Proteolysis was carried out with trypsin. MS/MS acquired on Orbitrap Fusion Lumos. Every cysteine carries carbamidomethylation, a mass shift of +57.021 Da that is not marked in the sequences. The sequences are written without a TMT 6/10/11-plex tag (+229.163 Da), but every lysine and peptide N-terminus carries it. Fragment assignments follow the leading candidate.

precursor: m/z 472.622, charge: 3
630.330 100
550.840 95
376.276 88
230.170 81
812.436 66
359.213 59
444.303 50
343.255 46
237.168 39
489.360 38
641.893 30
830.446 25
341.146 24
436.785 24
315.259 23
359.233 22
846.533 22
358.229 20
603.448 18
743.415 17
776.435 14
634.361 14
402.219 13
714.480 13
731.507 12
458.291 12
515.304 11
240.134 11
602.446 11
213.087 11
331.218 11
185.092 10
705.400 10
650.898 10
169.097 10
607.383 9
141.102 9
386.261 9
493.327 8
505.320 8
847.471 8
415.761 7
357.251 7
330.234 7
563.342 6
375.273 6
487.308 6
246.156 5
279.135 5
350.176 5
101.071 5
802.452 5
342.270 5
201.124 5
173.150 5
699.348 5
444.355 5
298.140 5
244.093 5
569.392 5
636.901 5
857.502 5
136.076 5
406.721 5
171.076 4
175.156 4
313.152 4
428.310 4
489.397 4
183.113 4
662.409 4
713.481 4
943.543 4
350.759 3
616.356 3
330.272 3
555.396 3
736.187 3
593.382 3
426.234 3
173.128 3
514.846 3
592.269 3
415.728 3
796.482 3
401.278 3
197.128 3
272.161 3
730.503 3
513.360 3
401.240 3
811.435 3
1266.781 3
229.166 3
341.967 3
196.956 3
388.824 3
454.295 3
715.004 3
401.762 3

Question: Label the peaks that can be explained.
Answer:
230.170,intact tag
237.168,y2++
376.276,y1+
402.219,b2+
487.308,a3+
515.304,b3+
569.392,y3-NH3+
630.330,b4+
743.415,b5+
802.452,a6+
812.436,b6-H2O+
830.446,b6+

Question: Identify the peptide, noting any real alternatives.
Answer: GDLDISIPK
ID confidence: very high

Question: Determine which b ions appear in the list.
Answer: b2, b3, b4, b5 and b6.

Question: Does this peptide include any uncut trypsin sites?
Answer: None present.